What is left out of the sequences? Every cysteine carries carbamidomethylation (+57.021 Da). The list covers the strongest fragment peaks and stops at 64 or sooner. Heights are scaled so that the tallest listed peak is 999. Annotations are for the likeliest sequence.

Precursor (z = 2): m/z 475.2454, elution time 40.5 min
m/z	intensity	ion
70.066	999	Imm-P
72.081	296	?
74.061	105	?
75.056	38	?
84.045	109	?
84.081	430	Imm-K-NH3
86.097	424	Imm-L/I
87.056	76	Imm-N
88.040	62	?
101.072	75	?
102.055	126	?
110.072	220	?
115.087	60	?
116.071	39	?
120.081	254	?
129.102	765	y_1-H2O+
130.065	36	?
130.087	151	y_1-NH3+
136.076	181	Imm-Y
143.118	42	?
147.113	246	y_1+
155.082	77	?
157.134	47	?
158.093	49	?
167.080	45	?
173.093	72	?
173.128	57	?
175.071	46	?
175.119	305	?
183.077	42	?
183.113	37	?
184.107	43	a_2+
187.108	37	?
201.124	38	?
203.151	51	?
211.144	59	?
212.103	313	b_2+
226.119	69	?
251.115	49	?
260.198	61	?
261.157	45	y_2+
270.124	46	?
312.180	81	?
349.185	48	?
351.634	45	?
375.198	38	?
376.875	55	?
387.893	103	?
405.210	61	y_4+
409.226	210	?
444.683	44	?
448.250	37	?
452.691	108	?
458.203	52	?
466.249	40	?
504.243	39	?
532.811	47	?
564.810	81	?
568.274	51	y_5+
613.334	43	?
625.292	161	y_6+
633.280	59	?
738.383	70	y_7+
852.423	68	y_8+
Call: PNIGYGSNK
Confidence in the match: 0.99
PTMs: none
Calculated monoisotopic mass: 948.4665 Da
Precursor mass error: +10.3 ppm
Explained intensity: 52%
Bonds covered: 7 of 8
Protein: Large ribosomal subunit protein eL32 (RPL32, P62910)
Location: 56-64
Protein's organism: Homo sapiens
Precursor neutral mass: 948.476 Da
Termini: one end was not made by the enzyme
Residues whose order the peaks leave open: G6-S7

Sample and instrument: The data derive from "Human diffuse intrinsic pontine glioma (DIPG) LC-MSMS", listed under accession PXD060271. Derived from Homo sapiens. Enzymatic digestion was performed using trypsin. The fragmentation method was HCD, and the measurements were made on Q Exactive HF.